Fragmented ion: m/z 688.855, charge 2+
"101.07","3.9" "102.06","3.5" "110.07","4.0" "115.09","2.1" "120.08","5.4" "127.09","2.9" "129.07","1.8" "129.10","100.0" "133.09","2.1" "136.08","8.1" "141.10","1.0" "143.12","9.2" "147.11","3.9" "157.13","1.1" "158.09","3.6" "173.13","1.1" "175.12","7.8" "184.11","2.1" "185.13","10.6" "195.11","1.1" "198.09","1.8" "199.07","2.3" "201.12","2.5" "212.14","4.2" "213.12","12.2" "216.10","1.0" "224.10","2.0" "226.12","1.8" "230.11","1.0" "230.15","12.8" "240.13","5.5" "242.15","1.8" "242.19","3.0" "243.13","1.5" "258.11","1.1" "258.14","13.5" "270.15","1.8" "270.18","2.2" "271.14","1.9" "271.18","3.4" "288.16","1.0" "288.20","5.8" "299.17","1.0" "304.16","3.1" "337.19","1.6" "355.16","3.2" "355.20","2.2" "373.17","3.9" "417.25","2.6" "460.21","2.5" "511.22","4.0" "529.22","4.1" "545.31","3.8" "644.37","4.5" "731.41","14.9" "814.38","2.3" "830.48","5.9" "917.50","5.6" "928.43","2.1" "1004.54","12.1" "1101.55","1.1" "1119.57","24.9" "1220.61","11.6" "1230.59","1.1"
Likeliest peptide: [+57.0215]-VTDSSVSVQLRE (more likely than not)
Peak annotations:
129.10  a1
1119.57  y10
731.41  y6
258.14  b2
230.15  a2
1004.54  y9
1220.61  y11
830.48  y7
917.50  y8
240.13  b2-18
644.37  y5
529.22  b5-18
101.07  Imm-Q
373.17  b3
545.31  y4
102.06  Imm-E
355.16  b3-18
304.16  y2
417.25  y3
460.21  b4
242.15  int. QL
1101.55  y10-18

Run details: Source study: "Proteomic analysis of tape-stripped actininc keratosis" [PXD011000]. Organism of origin: Homo sapiens. Experimental condition: material: skin stratum corneum (tape strip); clinical group: actinic keratosis lesion. The proteins were cleaved with trypsin. Which instrument and fragmentation? Q Exactive and HCD.